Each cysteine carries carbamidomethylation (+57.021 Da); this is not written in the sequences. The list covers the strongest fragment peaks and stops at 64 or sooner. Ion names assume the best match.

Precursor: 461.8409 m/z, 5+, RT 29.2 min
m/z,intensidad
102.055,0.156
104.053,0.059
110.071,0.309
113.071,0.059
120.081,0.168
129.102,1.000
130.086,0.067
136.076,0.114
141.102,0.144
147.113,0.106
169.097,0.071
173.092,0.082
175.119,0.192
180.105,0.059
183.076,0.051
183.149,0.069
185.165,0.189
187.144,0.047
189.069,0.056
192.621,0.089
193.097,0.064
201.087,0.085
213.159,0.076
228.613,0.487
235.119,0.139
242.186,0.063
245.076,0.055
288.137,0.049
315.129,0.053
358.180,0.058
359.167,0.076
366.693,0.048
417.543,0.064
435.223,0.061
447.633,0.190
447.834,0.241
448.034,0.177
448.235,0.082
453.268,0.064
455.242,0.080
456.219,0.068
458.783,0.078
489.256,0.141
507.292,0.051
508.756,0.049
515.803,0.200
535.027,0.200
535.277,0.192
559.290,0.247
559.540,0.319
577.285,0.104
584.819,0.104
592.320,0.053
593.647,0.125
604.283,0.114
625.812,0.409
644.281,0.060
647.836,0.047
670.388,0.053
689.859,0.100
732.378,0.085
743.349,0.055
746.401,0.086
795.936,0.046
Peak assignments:
* 104.053 = M immonium
* 110.071 = H immonium
* 120.081 = F immonium
* 141.102 = a2
* 169.097 = b2
* 175.119 = y1
* 288.137 = GMV internal
* 358.180 = y5-NH3++
* 359.167 = SRN(deam) internal
* 366.693 = y5++
* 417.543 = y9+++
* 435.223 = y6++
* 447.633 = y18^5
* 447.834 = y18^5 isotope
* 448.034 = y18^5 2nd isotope
* 448.235 = y18^5 3rd isotope
* 456.219 = PSRN(deam) internal
* 489.256 = y3
* 508.756 = y7++
* 577.285 = y8++
* 593.647 = y14+++
* 604.283 = y4
* 625.812 = y9++
* 644.281 = PSRN(deam)GM internal
* 689.859 = y10++
* 732.378 = y5
* 746.401 = y11++
* 795.936 = y12++
Interpretation: APSRN(deam)GMVLKPHFHKDWQR (prob. 99%)
Modifications: deamidation on N5
Chemical formula: C103H157N33O26S
Calculated monoisotopic mass: 2304.1698 Da
Mass error: -0.7 ppm
Cleavages seen: 14 of 18
Protein match: Large ribosomal subunit protein eL13 (RPL13, P26373)
Organism: Homo sapiens
Precursor neutral mass: 2304.168 Da

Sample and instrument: The sample derives from Homo sapiens. The proteins were cleaved with trypsin. The peptide ions were fragmented by HCD.